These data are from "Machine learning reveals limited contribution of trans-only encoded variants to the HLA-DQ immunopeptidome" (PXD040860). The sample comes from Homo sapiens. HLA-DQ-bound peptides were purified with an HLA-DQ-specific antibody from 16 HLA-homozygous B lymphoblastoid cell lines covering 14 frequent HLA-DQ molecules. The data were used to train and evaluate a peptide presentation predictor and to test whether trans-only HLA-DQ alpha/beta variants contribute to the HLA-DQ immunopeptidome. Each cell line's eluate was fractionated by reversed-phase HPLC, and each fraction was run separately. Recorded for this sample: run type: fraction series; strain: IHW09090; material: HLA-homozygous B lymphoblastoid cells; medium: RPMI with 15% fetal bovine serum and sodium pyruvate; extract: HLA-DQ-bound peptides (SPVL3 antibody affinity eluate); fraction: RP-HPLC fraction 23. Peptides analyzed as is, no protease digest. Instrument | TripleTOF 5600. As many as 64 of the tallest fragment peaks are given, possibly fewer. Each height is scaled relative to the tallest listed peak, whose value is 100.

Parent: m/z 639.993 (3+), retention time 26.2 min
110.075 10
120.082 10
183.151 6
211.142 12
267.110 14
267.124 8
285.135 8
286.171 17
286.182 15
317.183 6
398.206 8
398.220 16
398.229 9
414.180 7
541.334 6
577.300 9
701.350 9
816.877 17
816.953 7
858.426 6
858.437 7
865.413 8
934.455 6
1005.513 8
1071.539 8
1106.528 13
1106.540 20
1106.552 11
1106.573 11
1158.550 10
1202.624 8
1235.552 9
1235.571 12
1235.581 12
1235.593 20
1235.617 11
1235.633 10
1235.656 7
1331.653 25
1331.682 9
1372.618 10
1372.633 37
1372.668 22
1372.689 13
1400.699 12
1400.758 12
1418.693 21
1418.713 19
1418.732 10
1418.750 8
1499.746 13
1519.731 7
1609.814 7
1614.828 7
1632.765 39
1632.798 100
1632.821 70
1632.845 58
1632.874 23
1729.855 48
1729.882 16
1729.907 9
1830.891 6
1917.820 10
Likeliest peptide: IFHETFGRTLESVDPLG
Confidence: 90%
Other contenders: none
Modified residues: none
Elemental formula: C87H132N22O27
Monoisotopic mass: 1916.9632 Da
Backbone bonds with an ion: 6 of 16
Protein: Dynamin-1-like protein (DNM1L, O00429)
Location: 369-385
Species: Homo sapiens
Residues whose order the peaks leave open: I1-H3, E4-L10, V13-D14, L16-G17
Fragment ions: 286.17 [y3+], 398.22 [b3+], 1202.62 [b10+], 1331.68 [b11+], 1418.71 [b12+], 1632.80 [b14+], 1729.86 [b15+], 1071.54 [b9-H2O+], 1400.70 [b12-H2O+], 701.35 [b12-NH3++], 1499.75 [b13-H2O+], 414.18 [int FHE], 120.08 [immonium F]